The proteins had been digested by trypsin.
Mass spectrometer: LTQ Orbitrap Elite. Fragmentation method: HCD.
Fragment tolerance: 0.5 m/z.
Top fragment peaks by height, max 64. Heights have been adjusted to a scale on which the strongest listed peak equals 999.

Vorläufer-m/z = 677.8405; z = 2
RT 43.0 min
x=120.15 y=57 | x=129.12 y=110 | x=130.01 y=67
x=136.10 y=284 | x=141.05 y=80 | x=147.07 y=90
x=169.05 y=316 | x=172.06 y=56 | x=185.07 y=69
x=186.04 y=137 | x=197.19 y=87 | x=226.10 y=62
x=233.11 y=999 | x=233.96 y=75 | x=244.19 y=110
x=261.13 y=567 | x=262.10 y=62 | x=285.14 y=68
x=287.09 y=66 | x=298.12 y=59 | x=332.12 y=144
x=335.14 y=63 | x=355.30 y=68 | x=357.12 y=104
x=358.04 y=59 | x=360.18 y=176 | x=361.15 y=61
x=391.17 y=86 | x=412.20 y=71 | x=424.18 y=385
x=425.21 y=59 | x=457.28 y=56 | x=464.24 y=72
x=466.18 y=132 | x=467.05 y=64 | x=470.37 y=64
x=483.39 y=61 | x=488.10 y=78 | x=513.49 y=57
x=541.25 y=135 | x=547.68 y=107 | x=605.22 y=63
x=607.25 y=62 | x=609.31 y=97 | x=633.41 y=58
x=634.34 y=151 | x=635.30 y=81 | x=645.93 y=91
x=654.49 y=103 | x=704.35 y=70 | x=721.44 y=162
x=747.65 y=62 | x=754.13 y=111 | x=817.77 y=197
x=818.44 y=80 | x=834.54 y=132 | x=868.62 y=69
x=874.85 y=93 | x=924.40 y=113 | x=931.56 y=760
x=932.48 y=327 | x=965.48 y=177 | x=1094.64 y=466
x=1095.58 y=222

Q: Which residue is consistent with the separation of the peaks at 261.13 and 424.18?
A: The spacing comes out at 163.05. That corresponds to tyrosine (Y), residue mass 163.06.

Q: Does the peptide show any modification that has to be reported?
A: Yes. Mods: oxidation on M1.

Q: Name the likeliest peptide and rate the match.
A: {"M(ox)IYPSINELMK": "confident"}

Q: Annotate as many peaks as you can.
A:
m/z 120.15: a1
m/z 129.12: y1-H2O
m/z 136.10: Imm-Y
m/z 147.07: y1
m/z 233.11: a2
m/z 244.19: b2-NH3
m/z 261.13: b2
m/z 391.17: y3
m/z 424.18: b3
m/z 425.21: b3 isotope
m/z 457.28: y8-H2O 2+
m/z 634.34: y5
m/z 635.30: y5 isotope
m/z 704.35: b6-NH3
m/z 721.44: b6
m/z 818.44: b7-NH3
m/z 834.54: y7
m/z 931.56: y8
m/z 932.48: y8 isotope
m/z 1094.64: y9
m/z 1095.58: y9 isotope

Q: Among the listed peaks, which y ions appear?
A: y1, y3, y5, y7, y8 and y9.

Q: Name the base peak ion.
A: The peak at m/z 233.11 comes from a2, that is, the first 2 residues (MI), charge 1+, minus CO.

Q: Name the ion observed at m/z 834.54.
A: The ion at m/z 834.54 is y7, corresponding to the last 7 residues (SINELMK), charge 1+.